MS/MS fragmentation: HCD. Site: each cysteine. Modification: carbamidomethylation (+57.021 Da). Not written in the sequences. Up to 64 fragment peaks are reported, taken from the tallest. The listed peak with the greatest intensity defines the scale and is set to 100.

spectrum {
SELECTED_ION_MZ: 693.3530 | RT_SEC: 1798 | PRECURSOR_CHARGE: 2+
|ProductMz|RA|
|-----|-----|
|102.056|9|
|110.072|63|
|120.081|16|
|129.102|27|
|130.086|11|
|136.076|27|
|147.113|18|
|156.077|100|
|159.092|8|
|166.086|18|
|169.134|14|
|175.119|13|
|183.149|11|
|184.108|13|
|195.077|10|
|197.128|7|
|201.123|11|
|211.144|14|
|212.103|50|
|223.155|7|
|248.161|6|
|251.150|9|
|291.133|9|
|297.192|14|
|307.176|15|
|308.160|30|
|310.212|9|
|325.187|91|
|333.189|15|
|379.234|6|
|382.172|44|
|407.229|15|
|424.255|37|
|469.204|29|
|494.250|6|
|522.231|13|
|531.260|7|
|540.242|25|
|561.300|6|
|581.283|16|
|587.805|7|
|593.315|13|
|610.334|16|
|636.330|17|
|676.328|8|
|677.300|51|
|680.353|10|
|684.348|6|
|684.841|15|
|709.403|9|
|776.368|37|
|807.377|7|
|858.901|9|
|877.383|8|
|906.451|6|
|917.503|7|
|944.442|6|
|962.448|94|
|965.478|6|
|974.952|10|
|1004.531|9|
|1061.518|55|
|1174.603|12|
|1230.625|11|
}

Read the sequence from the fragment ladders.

A neutral mass of 1384.691 Da follows from the precursor at m/z 693.3530 with charge 2+.

y ladder as read from the C-terminus, with water plus a proton (19.018) as the base:
y1 156.077: +137.059 = H
y3 382.172: +226.095 = a mass that would fit E + P
y4 469.204: +87.032 = S
y5 540.242: +71.038 = A
y6 677.300: +137.058 = H
y7 776.368: +99.068 = V
y8 962.448: +186.080 = W
y9 1061.518: +99.070 = V
y10 1174.603: +113.085 = L/I
Between the last y ion and the whole peptide (MH+): 211.10 = a mass that would fit N + P

The b series is read from the N-terminus and starts from a proton (1.007):
b2 212.103: +211.096 = a mass that would fit N + P
b3 325.187: +113.084 = L/I
b4 424.255: +99.068 = V
b5 610.334: +186.079 = W
b6 709.403: +99.069 = V
b8 917.503: +208.100 = a mass that would fit A + H
b9 1004.531: +87.028 = S
b11 1230.625: +226.094 = a mass that would fit E + P
From the last b ion up to MH+ less water: 137.06 = H

So far the sequence reads {211.096}LVWVHAS{226.094}H, with masses in place of the unread parts. Each L may be isoleucine.

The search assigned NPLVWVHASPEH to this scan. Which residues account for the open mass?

211.096 = NP (calculated 211.096)
226.094 = PE (calculated 226.095)
Total: 1384.689 Da calculated, 1384.691 Da from the precursor.

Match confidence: secure
Fragment annotation:
- 156.08: y_1
- 962.45: y_8
- 325.19: b_3
- 110.07: imm(H)
- 1061.52: y_9
- 677.30: y_6
- 212.10: b_2
- 382.17: y_3
- 776.37: y_7
- 424.26: b_4
- 308.16: b_3-NH3
- 469.20: y_4
- 540.24: y_5
- 636.33: y_11^2
- 610.33: b_5
- 684.84: p-NH3^2
- 407.23: b_4-NH3
- 307.18: b_3-H2O
- 297.19: a_3
- 211.14: PL internal
- 184.11: a_2
- 522.23: y_5-H2O
- 1174.60: y_10
- 1230.63: b_11
- 183.15: PL-CO internal
- 195.08: b_2-NH3
- 709.40: b_6
- 310.21: PLV internal
- 1004.53: b_9
- 102.06: imm(E)
- 159.09: imm(W)
- 917.50: b_8
- 531.26: y_9^2
- 587.81: y_10^2
- 684.35: p-H2O^2
- 494.25: WVHA internal
- 944.44: y_8-H2O